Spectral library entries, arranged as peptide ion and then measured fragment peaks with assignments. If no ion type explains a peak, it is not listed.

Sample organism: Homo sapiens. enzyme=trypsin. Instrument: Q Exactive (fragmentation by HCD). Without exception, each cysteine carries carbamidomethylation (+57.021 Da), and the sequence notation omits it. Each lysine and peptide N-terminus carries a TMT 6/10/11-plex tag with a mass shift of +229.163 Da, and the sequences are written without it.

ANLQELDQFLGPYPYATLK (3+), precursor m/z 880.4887
	120.0810 -- 333 imm F
	136.0758 -- 158 imm Y
	155.0815 -- 223 GP internal
	229.1186 -- 102 LD internal
	230.1702 -- 378 tag ion
	233.1284 -- 798 PY-CO internal
	244.0927 -- 157 DQ internal
	258.1084 -- 47 QE internal
	261.1232 -- 401 PY internal
	301.2078 -- 140 b1+
	318.1444 -- 76 GPY internal
	332.1606 -- 209 PYA internal
	340.1498 -- 60 ELD-H2O internal
	357.1766 -- 92 LDQ internal
	358.1601 -- 44 ELD internal
	376.2757 -- 697 y1+
	415.1992 -- 110 GPYP internal
	415.2506 -- 345 b2+
	433.2078 -- 82 PYAT internal
	452.2786 -- 58 y6-H2O++
	461.2834 -- 216 y6++
	489.3598 -- 453 y2+
	500.3401 -- 167 a3+
	528.3346 -- 496 b3+
	590.4078 -- 622 y3+
	628.3979 -- 87 a4+
	643.4303 -- 50 y4-H2O+
	656.3930 -- 719 b4+
	661.4447 -- 650 y4+
	757.4391 -- 136 a5+
	768.4053 -- 90 b5-NH3+
	785.4354 -- 999 b5+
	824.5085 -- 278 y5+
	870.5233 -- 60 a6+
	898.5206 -- 308 b6+
	903.5508 -- 67 y6-H2O+
	921.5609 -- 986 y6+
	995.5375 -- 48 b7-H2O+
	996.5246 -- 47 b7-NH3+
	1013.5463 -- 763 b7+
	1084.6235 -- 106 y7+
	1113.6080 -- 81 a8+
	1124.5852 -- 64 b8-NH3+
	1141.6056 -- 601 b8+
	1181.6769 -- 207 y8+
	1238.6974 -- 232 y9+
	1260.6771 -- 111 a9+
	1288.6707 -- 206 b9+
	1351.7871 -- 69 y10+
	1401.7577 -- 117 b10+
	1458.7723 -- 78 b11+
Probability correct: 0.99

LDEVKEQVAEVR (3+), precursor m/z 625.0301
	158.0924 -- 105 y1-NH3+
	175.1190 -- 540 y1+
	229.1183 -- 41 EV internal
	230.1701 -- 995 tag ion
	257.1604 -- 39 y2-NH3+
	274.1872 -- 999 y2+
	315.2587 -- 130 a1+
	343.2545 -- 208 b1+
	458.2815 -- 366 b2+
	474.2666 -- 42 y4+
	522.3281 -- 254 b5++
	559.3275 -- 76 a3+
	586.8497 -- 173 b6++
	587.3206 -- 186 b3+
	619.0270 -- 47 prec-H2O+++
	643.8862 -- 78 y9++
	650.8787 -- 403 b7++
	658.3998 -- 41 a4+
	686.3935 -- 41 b4+
	700.4140 -- 289 b8++
	701.3939 -- 94 y6+
	708.4046 -- 167 y10++
	735.9313 -- 285 b9++
	765.9191 -- 119 y11++
	800.4538 -- 422 b10++
Probability correct: 0.99